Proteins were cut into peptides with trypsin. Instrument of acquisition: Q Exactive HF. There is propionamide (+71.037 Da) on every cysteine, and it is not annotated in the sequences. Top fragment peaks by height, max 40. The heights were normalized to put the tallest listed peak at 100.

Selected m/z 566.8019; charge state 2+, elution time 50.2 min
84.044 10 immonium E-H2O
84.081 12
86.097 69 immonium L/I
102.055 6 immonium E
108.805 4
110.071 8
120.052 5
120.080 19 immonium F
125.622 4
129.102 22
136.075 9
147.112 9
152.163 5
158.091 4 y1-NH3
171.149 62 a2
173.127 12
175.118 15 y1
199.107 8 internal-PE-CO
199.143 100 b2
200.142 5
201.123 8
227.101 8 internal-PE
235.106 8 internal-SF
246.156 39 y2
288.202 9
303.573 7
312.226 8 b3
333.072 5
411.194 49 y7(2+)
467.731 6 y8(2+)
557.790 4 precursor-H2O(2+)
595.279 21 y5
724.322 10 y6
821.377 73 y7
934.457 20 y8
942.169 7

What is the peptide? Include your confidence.
  VVLPESFDAR: 0.99

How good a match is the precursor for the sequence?
The theoretical value, m/z 566.8035, yields a relative error of -2.8 ppm.

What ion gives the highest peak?
Ion b2 is the peak at m/z 199.143: the first 2 residues (VV), charge 1+.